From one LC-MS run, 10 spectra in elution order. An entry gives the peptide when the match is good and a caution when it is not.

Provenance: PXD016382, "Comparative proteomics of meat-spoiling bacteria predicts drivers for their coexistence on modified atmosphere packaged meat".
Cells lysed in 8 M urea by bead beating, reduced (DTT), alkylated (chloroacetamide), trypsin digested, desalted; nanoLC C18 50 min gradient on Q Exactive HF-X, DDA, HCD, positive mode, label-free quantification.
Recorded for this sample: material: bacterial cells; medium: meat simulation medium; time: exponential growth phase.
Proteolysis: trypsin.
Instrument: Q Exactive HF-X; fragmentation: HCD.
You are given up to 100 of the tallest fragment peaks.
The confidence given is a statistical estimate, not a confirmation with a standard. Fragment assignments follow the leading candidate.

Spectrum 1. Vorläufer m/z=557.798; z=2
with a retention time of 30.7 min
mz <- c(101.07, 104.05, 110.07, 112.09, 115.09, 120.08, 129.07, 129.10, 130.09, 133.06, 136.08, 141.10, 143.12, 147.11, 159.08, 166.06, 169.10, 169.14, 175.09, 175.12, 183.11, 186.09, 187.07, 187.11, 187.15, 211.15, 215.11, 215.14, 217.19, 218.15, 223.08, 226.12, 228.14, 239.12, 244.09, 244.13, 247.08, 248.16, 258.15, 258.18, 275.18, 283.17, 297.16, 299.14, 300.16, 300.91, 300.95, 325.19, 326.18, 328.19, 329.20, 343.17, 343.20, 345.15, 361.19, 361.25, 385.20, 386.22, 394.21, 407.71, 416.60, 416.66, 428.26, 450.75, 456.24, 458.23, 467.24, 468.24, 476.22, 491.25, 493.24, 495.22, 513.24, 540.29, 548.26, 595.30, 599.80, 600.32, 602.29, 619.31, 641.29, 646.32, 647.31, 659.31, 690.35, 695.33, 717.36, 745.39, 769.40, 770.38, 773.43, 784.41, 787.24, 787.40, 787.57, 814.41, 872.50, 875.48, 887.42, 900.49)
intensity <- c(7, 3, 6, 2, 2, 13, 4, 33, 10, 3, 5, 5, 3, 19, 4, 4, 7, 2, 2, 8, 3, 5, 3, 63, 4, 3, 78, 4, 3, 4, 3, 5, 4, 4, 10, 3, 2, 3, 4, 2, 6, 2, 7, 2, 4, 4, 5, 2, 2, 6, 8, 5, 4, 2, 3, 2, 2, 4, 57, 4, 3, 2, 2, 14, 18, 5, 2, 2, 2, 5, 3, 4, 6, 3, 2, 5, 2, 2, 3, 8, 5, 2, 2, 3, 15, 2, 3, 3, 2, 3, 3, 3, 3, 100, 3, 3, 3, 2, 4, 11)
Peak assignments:
ion	m/z
y7	787.40
b2	215.11
a2	187.11
y7^2	394.21
y1-H2O	129.10
y1	147.11
y6	690.35
y8^2	450.75
y8	900.49
y1-NH3	130.09
y5	619.31
Q immonium	101.07
int(PA)	169.10
int(PAQ)	297.16
int(PAQSE)	513.24
y2	275.18
b3	328.19
y4	491.25
int(PA-CO)	141.10
int(PAQSEQ)	641.29
y2-NH3	258.15
y7-NH3	770.38
y5-NH3	602.29
int(LP)	211.15
y7-H2O^2	385.20
y7-H2O	769.40
int(QSE)	345.15
Proposed peptide: DVLPAQSEQK [high]
Molecular formula: C47H79N13O18 | Theoretical neutral mass: 1113.5666 Da

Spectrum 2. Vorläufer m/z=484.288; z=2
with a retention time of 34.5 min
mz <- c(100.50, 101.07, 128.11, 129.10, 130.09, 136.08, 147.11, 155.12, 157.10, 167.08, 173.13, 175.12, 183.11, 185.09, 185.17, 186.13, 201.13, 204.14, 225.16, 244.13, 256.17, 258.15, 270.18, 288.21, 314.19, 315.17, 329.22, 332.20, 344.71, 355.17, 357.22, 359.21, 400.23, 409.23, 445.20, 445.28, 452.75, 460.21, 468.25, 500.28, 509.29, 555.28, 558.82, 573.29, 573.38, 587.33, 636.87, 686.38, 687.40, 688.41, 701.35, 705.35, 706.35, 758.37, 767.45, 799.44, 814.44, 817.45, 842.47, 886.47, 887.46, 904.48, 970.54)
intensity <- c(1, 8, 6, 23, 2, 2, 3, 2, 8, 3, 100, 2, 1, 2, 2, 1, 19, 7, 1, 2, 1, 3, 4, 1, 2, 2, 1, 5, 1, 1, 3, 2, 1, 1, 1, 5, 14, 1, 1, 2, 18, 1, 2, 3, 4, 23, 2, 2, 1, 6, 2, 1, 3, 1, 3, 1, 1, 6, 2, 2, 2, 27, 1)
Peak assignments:
ion	m/z
a2	173.13
y1-H2O	129.10
b2	201.13
y1	147.11
y6	767.45
y1-NH3	130.09
b2-H2O	183.11
Proposed peptide: SIELQHLK [low]

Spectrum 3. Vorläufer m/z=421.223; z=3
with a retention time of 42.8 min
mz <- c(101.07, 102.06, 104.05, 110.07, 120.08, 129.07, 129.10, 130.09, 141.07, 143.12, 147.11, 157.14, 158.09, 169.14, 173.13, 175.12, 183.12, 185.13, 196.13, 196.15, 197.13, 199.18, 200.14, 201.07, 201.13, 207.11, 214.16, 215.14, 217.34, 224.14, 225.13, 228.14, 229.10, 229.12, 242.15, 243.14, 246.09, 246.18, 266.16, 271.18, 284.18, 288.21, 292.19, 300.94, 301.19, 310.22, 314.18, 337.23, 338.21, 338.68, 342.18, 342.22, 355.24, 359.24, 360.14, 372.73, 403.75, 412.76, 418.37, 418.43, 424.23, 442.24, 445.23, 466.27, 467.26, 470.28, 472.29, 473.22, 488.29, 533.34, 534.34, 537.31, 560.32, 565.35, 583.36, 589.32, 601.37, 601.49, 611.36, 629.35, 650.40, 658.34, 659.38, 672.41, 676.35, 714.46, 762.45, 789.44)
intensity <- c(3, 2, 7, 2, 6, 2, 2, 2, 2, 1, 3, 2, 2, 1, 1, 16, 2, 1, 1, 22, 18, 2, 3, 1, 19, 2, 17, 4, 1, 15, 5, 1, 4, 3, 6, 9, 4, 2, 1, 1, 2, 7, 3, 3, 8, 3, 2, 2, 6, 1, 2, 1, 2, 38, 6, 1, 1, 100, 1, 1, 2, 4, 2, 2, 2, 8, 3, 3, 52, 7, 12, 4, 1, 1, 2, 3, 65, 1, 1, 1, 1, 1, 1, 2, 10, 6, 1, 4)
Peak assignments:
ion	m/z
y6	676.35
M immonium	104.05
b3	360.14
F immonium	120.08
y4	442.24
y7	789.44
b2	246.09
y5	589.32
b4	473.22
y1	147.11
y1-H2O	129.10
y2	284.18
H immonium	110.07
a4	445.23
y1-NH3	130.09
y4-H2O	424.23
y6-H2O	658.34
y2-H2O	266.16
y6^2	338.68
Proposed peptide: MNNIISFGTHK [fairly high]
Molecular formula: C55H88N16O16S | Theoretical neutral mass: 1260.6285 Da

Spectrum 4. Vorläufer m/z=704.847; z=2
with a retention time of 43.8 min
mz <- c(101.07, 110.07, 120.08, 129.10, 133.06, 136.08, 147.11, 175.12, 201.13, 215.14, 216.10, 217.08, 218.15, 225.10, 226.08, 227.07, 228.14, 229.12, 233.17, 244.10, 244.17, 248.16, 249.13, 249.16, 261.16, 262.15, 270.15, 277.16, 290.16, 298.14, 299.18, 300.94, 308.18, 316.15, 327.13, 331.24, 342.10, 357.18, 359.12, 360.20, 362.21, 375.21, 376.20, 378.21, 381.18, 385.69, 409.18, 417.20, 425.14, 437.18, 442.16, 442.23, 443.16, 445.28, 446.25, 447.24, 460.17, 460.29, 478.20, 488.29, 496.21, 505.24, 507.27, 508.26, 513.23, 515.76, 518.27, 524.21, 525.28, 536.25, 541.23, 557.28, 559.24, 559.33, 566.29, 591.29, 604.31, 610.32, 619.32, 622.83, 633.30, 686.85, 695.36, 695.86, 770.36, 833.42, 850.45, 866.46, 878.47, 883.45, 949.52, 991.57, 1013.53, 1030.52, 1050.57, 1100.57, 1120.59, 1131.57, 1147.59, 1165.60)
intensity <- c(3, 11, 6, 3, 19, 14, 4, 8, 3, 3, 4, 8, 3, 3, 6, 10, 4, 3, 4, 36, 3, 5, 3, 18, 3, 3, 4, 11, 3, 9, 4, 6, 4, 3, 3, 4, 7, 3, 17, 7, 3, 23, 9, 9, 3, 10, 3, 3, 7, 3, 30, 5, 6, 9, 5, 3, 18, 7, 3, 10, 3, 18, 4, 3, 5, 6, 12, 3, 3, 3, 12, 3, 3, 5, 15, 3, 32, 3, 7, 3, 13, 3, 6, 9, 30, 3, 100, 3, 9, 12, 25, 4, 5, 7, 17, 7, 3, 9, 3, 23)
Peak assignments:
ion	m/z
y7	850.45
b2	244.10
y5	604.31
b4-H2O	442.16
y8	949.52
y10	1165.60
b4	460.17
y4	505.24
y9	1050.57
b3	359.12
b5-H2O	541.23
b2-NH3	227.07
int(DTV-H2O)	298.14
y3	376.20
y1	175.12
int(DT)	217.08
b3-NH3	342.10
F immonium	120.08
b2-H2O	226.08
a2	216.10
b5	559.24
y2	262.15
int(TV)	201.13
int(VE)	229.12
y10-H2O	1147.59
Q immonium	101.07
int(DTV)	316.15
y7-NH3	833.42
Proposed peptide: DQDTVFVVENSR [high]
Molecular formula: C59H93N17O23 | Theoretical neutral mass: 1407.6630 Da
Probably co-isolated: YLTFLHDAGTNR/2 at m/z 704.36, with b2 277.16, b3 378.21, y4 447.24, y5 518.27, b4 525.28, y6 633.30, y7 770.36, y8 883.45, y9 1030.52, y10 1131.57

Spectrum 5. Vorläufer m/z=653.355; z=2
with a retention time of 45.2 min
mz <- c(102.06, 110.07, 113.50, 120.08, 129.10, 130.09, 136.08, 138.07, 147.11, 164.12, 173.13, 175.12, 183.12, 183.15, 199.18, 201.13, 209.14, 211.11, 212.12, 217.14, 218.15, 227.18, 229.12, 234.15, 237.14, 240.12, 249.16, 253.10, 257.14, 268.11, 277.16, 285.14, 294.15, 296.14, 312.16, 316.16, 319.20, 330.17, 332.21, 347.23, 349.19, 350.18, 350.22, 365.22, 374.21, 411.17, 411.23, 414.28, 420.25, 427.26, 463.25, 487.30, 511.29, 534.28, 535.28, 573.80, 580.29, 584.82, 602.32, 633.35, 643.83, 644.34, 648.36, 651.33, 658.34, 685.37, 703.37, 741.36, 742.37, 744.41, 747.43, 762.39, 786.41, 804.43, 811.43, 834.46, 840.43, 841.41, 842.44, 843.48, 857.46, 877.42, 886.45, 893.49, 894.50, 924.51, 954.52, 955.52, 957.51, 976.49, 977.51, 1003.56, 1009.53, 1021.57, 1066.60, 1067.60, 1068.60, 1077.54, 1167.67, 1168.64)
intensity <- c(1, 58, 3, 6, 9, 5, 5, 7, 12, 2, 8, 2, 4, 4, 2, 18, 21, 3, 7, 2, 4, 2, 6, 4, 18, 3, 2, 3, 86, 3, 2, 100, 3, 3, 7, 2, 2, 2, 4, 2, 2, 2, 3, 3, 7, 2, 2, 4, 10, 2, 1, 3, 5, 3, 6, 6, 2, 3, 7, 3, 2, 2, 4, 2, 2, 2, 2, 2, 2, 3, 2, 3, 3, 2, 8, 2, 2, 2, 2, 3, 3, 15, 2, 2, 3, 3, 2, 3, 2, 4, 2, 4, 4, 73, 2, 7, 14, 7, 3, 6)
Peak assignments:
ion	m/z
b2	285.14
a2	257.14
y9	1021.57
H immonium	110.07
y2-NH3	201.13
y1	147.11
y4	420.25
y1-H2O	129.10
y7	811.43
int(PIYID)	602.32
int(PIY)	374.21
y5	535.28
y10	1168.64
F immonium	120.08
y1-NH3	130.09
Y immonium	136.08
y9^2	511.29
y6	648.36
y2	218.15
y9-H2O	1003.56
y8	924.51
y10^2	584.82
int(PIYI)	487.30
int(PIYIDT)	703.37
y3	319.20
int(IY-CO)	249.16
b7	886.45
b5	658.34
int(IY)	277.16
b10^2	580.29
Proposed peptide: HFPIYIDTTAK [high]
Molecular formula: C62H92N14O17 | Theoretical neutral mass: 1304.6765 Da
Probably co-isolated: EVTVDEVNAAMK/2 at m/z 653.33, with b2 229.12, b3 330.17, y3 349.19, y5 534.28, y6 633.35, y7 762.39, y8 877.42, y9 976.49, y10 1077.54

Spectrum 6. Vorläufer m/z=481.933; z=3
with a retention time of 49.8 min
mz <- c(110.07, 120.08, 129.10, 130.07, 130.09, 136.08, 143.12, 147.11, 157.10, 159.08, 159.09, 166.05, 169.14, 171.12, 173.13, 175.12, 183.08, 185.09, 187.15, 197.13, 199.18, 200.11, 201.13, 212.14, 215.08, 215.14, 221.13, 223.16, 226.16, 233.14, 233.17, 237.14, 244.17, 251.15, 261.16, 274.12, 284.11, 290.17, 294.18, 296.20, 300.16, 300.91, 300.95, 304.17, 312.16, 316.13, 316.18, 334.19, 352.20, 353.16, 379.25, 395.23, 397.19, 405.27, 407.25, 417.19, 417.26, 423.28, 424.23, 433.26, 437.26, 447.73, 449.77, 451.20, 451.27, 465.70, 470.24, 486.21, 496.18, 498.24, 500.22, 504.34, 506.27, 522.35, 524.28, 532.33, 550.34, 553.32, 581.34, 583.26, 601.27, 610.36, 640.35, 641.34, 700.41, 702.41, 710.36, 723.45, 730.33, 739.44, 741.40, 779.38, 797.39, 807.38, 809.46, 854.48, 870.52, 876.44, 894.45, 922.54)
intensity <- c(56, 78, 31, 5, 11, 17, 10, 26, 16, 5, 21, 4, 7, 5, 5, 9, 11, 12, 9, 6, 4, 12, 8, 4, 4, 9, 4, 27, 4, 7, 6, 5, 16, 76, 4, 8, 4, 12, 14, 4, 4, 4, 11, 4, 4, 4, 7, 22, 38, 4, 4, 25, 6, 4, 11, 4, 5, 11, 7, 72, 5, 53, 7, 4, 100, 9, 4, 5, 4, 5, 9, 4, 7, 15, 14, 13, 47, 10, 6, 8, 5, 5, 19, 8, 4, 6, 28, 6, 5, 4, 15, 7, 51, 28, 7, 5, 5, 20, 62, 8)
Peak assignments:
ion	m/z
b4	451.27
F immonium	120.08
b2	251.15
b4-H2O	433.26
y7	894.45
H immonium	110.07
y7^2	447.73
y6	797.39
b5	550.34
b3	352.20
y1-H2O	129.10
y5	710.36
a2	223.16
y1	147.11
y3	395.23
b3-H2O	334.19
W immonium	159.09
y7-H2O	876.44
int(PS-CO)	157.10
a5	522.35
y2	294.18
y4	524.28
b5-H2O	532.33
int(PS)	185.09
y1-NH3	130.09
a4	423.28
int(PSWE)	500.22
int(LT-CO)	187.15
int(LT)	215.14
int(SW)	274.12
int(TV)	201.13
y4-H2O	506.27
int(VP-CO)	169.14
y6-H2O	779.38
int(VP)	197.13
int(PSWET)	601.27
int(TV-CO)	173.13
int(VVP)	296.20
int(WE)	316.13
int(VPSW)	470.24
Proposed peptide: HLTVVPSWETFK [high]
Molecular formula: C69H102N16O18 | Theoretical neutral mass: 1442.7558 Da

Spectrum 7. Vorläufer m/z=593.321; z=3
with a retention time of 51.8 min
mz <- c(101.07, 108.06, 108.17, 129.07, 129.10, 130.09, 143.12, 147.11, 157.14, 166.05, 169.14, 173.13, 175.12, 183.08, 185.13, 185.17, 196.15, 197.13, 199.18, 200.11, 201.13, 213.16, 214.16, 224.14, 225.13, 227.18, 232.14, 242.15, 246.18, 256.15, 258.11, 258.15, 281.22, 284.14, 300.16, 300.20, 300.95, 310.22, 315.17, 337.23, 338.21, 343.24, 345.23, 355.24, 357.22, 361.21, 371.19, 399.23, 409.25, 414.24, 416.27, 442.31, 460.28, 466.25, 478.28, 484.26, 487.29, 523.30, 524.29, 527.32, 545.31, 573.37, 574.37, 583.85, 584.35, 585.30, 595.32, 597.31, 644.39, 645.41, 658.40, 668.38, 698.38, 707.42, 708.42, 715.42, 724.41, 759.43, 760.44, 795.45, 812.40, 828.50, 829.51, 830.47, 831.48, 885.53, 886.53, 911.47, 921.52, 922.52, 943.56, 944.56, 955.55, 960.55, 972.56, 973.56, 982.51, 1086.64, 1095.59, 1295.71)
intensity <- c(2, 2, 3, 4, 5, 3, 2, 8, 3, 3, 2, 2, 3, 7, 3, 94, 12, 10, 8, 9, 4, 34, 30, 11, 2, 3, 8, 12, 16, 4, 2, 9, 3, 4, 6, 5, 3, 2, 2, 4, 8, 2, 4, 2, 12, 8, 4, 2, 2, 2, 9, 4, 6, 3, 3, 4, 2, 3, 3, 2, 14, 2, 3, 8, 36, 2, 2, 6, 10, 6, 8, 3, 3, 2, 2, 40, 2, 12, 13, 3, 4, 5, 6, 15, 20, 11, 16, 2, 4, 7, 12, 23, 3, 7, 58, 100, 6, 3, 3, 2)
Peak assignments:
ion	m/z
b2	200.11
y1	147.11
b2-NH3	183.08
y5	597.31
y9	982.51
y1-H2O	129.10
y7	812.40
y1-NH3	130.09
y10	1095.59
y8	911.47
Q immonium	101.07
y12	1295.71
Proposed peptide: AQPWSLIAVTNPDTHK [fairly high]
Molecular formula: C80H124N22O24 | Theoretical neutral mass: 1776.9159 Da
Probably co-isolated: QIIADALVDVK/2 at m/z 592.86, with b2 242.15, y2 246.18, b3 355.24, y3 361.21, y4 460.28, y5 573.37, y7 759.43, y8 830.47, y9 943.56

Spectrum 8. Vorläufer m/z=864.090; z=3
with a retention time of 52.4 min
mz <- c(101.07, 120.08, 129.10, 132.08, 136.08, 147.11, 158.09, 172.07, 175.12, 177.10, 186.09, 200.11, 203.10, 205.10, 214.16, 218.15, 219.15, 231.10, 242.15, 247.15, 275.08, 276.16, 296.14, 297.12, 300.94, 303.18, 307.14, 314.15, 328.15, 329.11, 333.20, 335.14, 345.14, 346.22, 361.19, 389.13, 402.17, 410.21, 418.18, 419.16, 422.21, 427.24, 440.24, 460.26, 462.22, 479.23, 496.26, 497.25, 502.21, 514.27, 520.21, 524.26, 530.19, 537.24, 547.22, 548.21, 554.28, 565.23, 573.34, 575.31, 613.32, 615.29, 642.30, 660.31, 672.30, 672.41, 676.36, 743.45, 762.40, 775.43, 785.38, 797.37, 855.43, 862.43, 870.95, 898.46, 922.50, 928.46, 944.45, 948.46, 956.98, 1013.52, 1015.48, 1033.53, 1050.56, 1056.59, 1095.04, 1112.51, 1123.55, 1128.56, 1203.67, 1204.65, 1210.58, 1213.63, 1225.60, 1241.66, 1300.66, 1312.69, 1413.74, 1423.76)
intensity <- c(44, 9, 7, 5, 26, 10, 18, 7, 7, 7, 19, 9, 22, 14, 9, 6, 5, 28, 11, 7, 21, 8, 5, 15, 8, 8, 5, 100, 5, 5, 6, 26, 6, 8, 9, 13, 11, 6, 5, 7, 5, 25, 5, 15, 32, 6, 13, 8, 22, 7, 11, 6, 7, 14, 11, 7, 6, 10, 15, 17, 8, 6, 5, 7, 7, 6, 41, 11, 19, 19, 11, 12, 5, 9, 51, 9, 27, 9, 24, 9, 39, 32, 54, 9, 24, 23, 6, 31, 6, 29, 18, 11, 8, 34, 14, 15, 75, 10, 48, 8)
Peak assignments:
ion	m/z
y8	1015.48
y15^2	870.95
y12	1413.74
Q immonium	101.07
y17^2	956.98
y18^2	1013.52
y9	1128.56
b2	231.10
Y immonium	136.08
int(NGY)	335.14
y7	944.45
a2	203.10
y1-NH3	158.09
y10	1241.66
a5	537.24
y6	797.37
b4	402.17
b5-H2O	547.22
b5	565.23
y11	1312.69
y15-NH3^2	862.43
F immonium	120.08
y16^2	928.46
y17-NH3^2	948.46
int(PTETAL)	613.32
y2	303.18
b5-NH3	548.21
y1	175.12
b6-H2O	660.31
y4	554.28
b3	345.14
y19^2	1095.04
y20^2	1123.55
int(PTE)	328.15
y3	440.24
Proposed peptide: TENGYIGDPTETALIAFNENHQR [high]
Molecular formula: C111H168N32O40 | Theoretical neutral mass: 2589.2096 Da
Probably co-isolated: NAQLSYQFVTLGEEK/2 at m/z 863.95, with y1 147.11, b2 186.09, b3 314.15, b4 427.24, y4 462.22, b5 514.27, y5 575.31, y6 676.36, y7 775.43, y8 922.50, y9 1050.56, y10 1213.63, y11 1300.66

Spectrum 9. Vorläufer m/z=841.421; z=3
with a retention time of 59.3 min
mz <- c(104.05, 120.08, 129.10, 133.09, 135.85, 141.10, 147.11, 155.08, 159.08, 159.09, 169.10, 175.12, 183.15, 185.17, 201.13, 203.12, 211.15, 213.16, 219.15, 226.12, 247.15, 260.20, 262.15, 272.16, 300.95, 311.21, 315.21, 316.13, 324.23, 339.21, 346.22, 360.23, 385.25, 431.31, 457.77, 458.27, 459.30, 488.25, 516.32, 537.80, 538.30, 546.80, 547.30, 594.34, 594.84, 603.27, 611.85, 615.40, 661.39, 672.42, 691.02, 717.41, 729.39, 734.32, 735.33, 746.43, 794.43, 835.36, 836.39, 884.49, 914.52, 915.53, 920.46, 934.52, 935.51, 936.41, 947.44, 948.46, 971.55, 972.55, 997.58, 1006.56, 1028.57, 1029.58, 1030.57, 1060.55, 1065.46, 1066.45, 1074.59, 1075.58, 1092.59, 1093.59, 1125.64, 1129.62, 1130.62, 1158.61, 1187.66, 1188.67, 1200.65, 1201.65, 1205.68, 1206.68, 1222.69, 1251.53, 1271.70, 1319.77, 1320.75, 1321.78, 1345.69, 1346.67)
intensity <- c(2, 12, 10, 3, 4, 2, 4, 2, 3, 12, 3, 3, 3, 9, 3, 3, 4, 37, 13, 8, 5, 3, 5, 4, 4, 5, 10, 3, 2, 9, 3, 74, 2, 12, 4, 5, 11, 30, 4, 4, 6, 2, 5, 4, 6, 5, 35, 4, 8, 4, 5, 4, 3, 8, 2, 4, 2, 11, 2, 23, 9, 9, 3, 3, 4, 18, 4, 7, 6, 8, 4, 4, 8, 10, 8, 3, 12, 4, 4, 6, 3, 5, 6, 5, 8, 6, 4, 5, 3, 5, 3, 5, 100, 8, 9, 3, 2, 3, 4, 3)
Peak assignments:
ion	m/z
y4	488.25
y8	936.41
W immonium	159.09
F immonium	120.08
y9	1065.46
y7	835.36
b12	1271.70
y6	734.32
y10	1251.53
b9	948.46
b11	1158.61
y5	603.27
y2	262.15
y1	175.12
b13^2	729.39
M immonium	104.05
Proposed peptide: FKGLGEMNAPLLWETTMDPESR [high]
Molecular formula: C111H172N28O35S2 | Theoretical neutral mass: 2521.1981 Da

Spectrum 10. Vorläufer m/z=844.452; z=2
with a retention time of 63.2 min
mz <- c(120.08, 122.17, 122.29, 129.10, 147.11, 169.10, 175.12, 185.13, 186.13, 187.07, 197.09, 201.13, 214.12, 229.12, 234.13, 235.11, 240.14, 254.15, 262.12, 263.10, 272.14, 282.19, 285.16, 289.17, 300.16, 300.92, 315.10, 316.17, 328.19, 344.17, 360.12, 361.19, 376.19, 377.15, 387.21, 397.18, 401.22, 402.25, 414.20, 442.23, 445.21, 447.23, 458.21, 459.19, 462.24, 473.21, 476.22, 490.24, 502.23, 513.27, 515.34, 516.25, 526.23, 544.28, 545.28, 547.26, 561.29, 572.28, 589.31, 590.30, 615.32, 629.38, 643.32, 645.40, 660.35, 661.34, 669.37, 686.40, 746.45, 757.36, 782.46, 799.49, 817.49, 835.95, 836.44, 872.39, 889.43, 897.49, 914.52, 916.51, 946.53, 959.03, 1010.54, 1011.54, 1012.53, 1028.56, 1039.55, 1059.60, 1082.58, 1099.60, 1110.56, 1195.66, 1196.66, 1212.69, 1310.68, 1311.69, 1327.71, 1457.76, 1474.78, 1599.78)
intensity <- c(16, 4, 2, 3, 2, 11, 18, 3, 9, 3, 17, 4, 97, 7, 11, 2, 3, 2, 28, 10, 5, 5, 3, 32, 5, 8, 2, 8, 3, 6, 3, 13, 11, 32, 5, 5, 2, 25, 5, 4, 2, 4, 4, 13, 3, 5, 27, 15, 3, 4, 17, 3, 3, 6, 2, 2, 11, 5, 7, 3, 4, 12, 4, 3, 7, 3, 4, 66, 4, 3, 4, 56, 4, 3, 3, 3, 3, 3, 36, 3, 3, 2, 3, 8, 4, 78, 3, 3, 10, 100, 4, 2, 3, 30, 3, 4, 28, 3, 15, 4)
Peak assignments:
ion	m/z
y10	1099.60
b2	214.12
y9	1028.56
y6	686.40
y7	799.49
y8	914.52
y2	289.17
int(NFD)	377.15
y11	1212.69
int(NF)	262.12
y12	1327.71
b4	476.22
y3	402.25
y1	175.12
b2-NH3	197.09
y4	515.34
F immonium	120.08
int(NFDL)	490.24
y13	1474.78
b4-NH3	459.19
b3	361.19
y5	629.38
int(FDL)	376.19
int(NF-CO)	234.13
y10-NH3	1082.58
a2	186.13
y9-NH3	1011.54
b5	589.31
int(DL)	229.12
b3-NH3	344.17
int(DLAN)	414.20
b5-NH3	572.28
y2-NH3	272.14
int(FDLA)	447.23
b4-H2O	458.21
y6-NH3	669.37
b6-NH3	643.32
int(DL-CO)	201.13
y7-NH3	782.46
y12-NH3 iso1	1311.69
b8-NH3	872.39
y13-NH3	1457.76
y8-NH3	897.49
int(LA)	185.13
y12-NH3	1310.68
y11-NH3 iso1	1196.66
int(LGN)	285.16
b7-NH3	757.36
y11-NH3	1195.66
Proposed peptide: VNFDLANDLGNLLNR [high]
Molecular formula: C73H118N22O24 | Theoretical neutral mass: 1686.8689 Da
Probably co-isolated: EGLDEAAANELKETLEATGASVALK/3 at m/z 844.11, with y1 147.11, b2 187.07, b3 300.16, y7 645.40, y8 746.45, y9 817.49, y10 946.53